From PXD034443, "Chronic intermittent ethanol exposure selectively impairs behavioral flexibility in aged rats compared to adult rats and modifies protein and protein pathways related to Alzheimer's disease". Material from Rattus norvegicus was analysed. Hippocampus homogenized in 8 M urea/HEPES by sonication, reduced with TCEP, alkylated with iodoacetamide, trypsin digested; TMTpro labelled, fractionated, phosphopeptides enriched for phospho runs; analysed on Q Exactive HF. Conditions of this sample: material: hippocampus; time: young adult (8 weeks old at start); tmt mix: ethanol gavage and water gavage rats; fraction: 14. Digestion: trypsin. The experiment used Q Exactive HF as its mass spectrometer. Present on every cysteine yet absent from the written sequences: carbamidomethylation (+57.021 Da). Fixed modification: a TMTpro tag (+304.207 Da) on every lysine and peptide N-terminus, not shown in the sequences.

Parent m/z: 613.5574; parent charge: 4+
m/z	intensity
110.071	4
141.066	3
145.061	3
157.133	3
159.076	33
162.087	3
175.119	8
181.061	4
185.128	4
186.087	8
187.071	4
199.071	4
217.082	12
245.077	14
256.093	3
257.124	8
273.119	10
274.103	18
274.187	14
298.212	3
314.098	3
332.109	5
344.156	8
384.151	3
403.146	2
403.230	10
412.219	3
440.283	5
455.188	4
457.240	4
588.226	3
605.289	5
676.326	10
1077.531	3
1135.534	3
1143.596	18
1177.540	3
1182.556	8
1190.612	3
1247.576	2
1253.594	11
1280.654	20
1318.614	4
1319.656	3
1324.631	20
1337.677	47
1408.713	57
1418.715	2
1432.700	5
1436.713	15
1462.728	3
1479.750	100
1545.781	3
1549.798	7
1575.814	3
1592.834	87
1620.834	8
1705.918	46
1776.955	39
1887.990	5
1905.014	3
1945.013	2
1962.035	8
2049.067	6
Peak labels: {"y1+": 175.119, "y2+": 274.187, "y3+": 403.230, "y5+": 605.289, "y6+": 676.326, "imm H": 110.071}
Top candidate: SADESGQALLAAGHYASDEVR
Assignment confidence: fairly confident
Formula: C97[13C]7H164N28[15N]2O38; Precursor mass error: +0.3 ppm; Bond coverage: 5 of 20; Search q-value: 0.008; Order taken from the database: S1-Y15, S17-D18